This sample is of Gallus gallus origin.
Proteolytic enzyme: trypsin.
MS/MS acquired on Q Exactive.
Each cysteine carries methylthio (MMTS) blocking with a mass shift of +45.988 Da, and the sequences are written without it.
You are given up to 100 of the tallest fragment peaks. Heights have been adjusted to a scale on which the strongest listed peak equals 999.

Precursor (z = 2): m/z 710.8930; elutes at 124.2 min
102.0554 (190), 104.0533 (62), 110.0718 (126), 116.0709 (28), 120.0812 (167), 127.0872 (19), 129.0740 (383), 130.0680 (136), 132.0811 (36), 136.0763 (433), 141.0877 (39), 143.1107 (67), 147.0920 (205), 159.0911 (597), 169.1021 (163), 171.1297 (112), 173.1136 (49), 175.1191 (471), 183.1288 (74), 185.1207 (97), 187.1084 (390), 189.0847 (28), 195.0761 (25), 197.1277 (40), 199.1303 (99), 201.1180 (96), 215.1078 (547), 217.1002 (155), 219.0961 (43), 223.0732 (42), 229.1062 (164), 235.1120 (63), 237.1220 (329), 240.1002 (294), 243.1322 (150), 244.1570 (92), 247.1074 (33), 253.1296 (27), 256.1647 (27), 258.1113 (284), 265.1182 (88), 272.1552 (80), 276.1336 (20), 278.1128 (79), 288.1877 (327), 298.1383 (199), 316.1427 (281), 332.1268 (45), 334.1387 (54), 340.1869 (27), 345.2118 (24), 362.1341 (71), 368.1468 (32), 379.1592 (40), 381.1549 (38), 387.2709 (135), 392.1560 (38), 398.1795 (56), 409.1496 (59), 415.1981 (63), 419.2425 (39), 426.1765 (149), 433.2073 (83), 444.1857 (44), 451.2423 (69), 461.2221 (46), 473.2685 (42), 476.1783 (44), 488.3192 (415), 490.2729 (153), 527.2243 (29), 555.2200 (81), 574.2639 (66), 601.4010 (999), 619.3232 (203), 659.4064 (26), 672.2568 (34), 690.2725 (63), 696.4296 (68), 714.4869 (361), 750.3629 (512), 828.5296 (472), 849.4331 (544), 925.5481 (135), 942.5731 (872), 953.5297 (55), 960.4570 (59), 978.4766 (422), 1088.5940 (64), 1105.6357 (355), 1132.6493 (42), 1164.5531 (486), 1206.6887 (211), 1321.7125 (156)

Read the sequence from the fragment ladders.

The 2+ precursor at m/z 710.8930 corresponds to a neutral mass of 1419.771 Da.

y series, read from the C-terminus, beginning at water plus a proton (19.018):
y1 175.1191: +156.1013 = R
y3 387.2709: +212.1518 = maybe L/I + V; order not shown
y4 488.3192: +101.0483 = T
y5 601.4010: +113.0818 = L/I
y6 714.4869: +113.0859 = L/I
y7 828.5296: +114.0427 = N
y8 942.5731: +114.0435 = N
y9 1105.6357: +163.0626 = Y
y10 1206.6887: +101.0530 = T
y11 1321.7125: +115.0238 = D
Final y -> MH+: 99.07 = V

That gives VDTYNNLLT<212.1518>R; these steps do not settle the rest. Leu and Ile weigh the same, so both are written L.

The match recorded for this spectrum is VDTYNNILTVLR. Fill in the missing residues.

Gap 212.1518 -> VL (212.152)
The whole peptide comes to 1419.772 Da, against 1419.771 measured.

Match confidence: confident, 99%
Fragment matches:
  136.0763 Imm-Y
  175.1191 y_1
  187.1084 a_2
  298.1383 b_3-H2O
  379.1592 internal TYN
  387.2709 y_3
  392.1560 internal YNN
  488.3192 y_4
  601.4010 y_5
  690.2725 b_6-NH3
  714.4869 y_6
  828.5296 y_7
  925.5481 y_8-NH3
  942.5731 y_8
  1105.6357 y_9
  1206.6887 y_10
  1321.7125 y_11